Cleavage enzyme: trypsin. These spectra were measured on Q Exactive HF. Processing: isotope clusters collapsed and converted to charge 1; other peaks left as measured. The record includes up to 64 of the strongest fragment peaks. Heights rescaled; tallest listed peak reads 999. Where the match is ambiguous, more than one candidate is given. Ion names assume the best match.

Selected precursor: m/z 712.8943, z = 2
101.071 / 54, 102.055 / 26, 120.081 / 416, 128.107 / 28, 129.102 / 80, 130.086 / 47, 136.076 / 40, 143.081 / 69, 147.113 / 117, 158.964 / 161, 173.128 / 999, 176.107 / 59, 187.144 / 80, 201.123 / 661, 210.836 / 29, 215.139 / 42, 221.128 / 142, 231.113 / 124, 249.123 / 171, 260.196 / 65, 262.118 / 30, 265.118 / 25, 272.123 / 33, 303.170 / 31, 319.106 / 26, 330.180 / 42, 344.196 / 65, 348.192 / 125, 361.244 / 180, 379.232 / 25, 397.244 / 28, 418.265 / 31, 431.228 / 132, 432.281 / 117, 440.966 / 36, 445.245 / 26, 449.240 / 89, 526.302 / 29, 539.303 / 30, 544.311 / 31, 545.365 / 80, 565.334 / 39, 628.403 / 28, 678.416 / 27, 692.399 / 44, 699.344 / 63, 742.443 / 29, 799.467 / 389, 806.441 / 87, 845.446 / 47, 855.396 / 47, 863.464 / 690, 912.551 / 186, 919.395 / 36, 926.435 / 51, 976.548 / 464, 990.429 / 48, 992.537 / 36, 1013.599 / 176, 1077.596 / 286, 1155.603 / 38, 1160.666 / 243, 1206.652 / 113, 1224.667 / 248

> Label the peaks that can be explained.
147.113,y1 +K
260.196,y2 +L
361.244,y3 +T
432.281,y4 +A
545.365,y5 +L
692.399,y6 +M[Oxidation]
806.441,y7 +N
863.464,y8 +G
976.548,y9 +L
1077.596,y10 +T
539.303,y10++
1224.667,y11 +F
201.123,b2 +TV
348.192,b3 +F
449.240,b4 +T
129.102,y1-H2O
130.086,y1-NH3
628.403,y6-CH4SO
742.443,y7-CH4SO
799.467,y8-CH4SO
845.446,y8-H2O
912.551,y9-CH4SO
1013.599,y10-CH4SO
1160.666,y11-CH4SO
1206.652,y11-H2O
330.180,b3-H2O
431.228,b4-H2O
544.311,b5-H2O
173.128,a2
187.144,internal TL-CO
215.139,internal TL
221.128,internal FT-CO
231.113,internal FT-H2O
249.123,internal FT
319.106,internal GNM[Oxidation]
120.081,imm. F

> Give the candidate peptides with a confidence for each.
TVFTLGNM[Oxidation]LATLK
Conf.: 99%